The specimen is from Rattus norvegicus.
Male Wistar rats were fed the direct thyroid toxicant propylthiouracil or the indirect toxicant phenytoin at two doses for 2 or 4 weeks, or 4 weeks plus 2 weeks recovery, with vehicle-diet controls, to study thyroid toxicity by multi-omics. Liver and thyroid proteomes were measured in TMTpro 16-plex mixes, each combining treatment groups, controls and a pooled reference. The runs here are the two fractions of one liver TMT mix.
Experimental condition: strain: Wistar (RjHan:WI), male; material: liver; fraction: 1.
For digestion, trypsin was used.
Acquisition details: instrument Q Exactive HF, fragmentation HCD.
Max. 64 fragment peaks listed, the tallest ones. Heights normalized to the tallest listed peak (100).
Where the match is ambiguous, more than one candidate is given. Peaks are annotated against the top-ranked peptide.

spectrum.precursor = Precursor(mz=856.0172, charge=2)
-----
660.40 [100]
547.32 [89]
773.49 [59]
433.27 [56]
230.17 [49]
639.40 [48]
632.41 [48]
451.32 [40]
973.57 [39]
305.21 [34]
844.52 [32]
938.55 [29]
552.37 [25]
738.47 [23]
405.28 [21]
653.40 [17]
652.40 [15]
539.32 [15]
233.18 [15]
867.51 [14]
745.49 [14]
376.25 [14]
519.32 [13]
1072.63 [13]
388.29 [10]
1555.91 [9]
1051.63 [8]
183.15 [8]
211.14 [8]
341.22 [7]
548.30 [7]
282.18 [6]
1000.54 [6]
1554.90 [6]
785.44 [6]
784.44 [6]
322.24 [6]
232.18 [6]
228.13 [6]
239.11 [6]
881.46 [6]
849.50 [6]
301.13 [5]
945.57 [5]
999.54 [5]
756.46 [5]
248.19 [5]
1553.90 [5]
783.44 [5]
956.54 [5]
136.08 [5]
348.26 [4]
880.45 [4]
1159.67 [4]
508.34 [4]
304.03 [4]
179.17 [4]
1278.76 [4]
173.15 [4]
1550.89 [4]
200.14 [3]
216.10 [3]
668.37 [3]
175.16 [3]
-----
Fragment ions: 451.32 y1 | 552.37 y2 | 639.40 y3 | 738.47 y4 | 867.51 y5 | 938.55 y6 | 1051.63 y7 | 1278.76 y9 | 433.27 b1 | 547.32 b2 | 660.40 b3 | 773.49 b4 | 844.52 b5 | 973.57 b6 | 1072.63 b7 | 1159.67 b8 | 849.50 y5-H2O | 756.46 b4-NH3 | 956.54 b6-NH3 | 405.28 a1 | 519.32 a2 | 632.41 a3 | 745.49 a4 | 945.57 a6 | 200.14 int(NL-CO) | 228.13 int(NL) | 341.22 int(NLI) | 305.21 whole tag
Proposed sequence: (+304.21)-QNLIAEVSTK(+304.21)
Posterior probability: 0.99
Calculated monoisotopic mass: 1710.0173 Da
Error: +1.5 ppm
Matched intensity: 72%
Bonds covered: 9 of 9
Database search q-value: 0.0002
Protein's organism: Rattus norvegicus
Neutral mass: 1710.020 Da
Residues whose order the peaks leave open: none